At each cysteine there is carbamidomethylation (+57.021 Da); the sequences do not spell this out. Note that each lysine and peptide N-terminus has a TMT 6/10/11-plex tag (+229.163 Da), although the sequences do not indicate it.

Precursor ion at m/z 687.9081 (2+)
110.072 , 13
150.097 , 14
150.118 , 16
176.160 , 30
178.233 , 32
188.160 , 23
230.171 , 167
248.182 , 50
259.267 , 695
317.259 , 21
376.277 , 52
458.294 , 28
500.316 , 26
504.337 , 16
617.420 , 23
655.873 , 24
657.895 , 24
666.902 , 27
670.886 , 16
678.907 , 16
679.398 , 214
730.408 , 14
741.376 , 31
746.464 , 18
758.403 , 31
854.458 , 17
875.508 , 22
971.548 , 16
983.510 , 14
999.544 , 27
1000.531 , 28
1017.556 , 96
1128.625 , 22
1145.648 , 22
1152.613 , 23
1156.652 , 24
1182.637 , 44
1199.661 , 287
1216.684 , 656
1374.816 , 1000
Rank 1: NREELQK, 0.90
PTMs: only the fixed ones
Molecular formula: C53[13C]8H105N15[15N]2O18
Precursor mass error: -1.2 ppm
Backbone bonds with an ion: 5 of 6
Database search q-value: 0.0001
Observed mass: 1373.802 Da
Order not fixed by the main ion series: N1-R2
Peak labels:
- intact tag, 230.171
- y1, 376.277
- b2, 500.316
- y2, 504.337
- y3, 617.420
- precursor-H2O++, 678.907
- precursor-NH3++, 679.398
- a4, 730.408
- b4-NH3, 741.376
- y4, 746.464
- b4, 758.403
- b5-NH3, 854.458
- y5, 875.508
- a6, 971.548
- b6, 999.544
- precursor, 1374.816

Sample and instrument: Taxonomy: Bacillus subtilis PY79. Sample details: strain: PY79; material: mature spores; extract: high pH reversed-phase peptide fraction; fraction: 3. Cleaved with trypsin. Instrument | Orbitrap Fusion.